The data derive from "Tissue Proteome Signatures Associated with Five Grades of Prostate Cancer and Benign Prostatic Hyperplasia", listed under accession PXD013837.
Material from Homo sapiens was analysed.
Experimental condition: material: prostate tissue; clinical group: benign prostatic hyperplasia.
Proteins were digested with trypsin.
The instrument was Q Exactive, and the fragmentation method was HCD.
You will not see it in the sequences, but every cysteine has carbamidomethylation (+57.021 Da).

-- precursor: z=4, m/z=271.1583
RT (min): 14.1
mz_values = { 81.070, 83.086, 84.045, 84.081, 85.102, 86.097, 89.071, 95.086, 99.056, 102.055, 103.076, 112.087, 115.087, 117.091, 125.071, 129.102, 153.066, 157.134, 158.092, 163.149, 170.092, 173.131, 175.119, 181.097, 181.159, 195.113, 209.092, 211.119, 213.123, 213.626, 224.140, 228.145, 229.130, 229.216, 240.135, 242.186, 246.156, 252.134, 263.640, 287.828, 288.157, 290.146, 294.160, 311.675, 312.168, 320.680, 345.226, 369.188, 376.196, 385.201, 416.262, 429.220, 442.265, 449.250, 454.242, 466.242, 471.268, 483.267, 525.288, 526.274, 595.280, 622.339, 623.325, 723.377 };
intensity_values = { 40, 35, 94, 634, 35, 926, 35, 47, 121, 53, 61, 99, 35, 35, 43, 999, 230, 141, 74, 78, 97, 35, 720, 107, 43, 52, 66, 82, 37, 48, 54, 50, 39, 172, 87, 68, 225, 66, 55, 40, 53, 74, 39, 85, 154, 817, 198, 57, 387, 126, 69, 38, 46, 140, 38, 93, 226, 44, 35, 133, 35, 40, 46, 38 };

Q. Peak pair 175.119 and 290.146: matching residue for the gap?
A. Peak-to-peak difference 115.027; matches aspartate (D), residue mass 115.027.

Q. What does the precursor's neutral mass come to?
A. Multiplying (m/z − 1.00728) by 4 gives a neutral mass of 1080.604 Da.

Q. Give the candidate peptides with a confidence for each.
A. ALKEPPRDR (confident)

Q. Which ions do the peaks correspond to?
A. 84.045 = imm(E-H2O), 84.081 = imm(K-NH3), 86.097 = imm(L/I), 102.055 = imm(E), 112.087 = imm(R-NH3), 157.134 = a2, 158.092 = y1-NH3, 175.119 = y1, 195.113 = int(PP), 213.123 = b4-NH3++, 242.186 = int(LK), 263.640 = y4-NH3++, 290.146 = y2, 311.675 = y5-H2O++, 312.168 = y5-NH3++, 320.680 = y5++, 369.188 = int(PRD), 376.196 = y6-H2O++, 385.201 = y6++, 429.220 = y3-NH3, 442.265 = b4, 449.250 = y7++, 466.242 = int(PPRD), 525.288 = y4-H2O, 526.274 = y4-NH3, 622.339 = y5-H2O, 623.325 = y5-NH3

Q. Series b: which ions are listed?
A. b4.

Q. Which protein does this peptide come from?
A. Large ribosomal subunit protein uL11 (RPL12, P30050), residues 84 to 92.

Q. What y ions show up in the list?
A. y1, y2, y5, y6 and y7.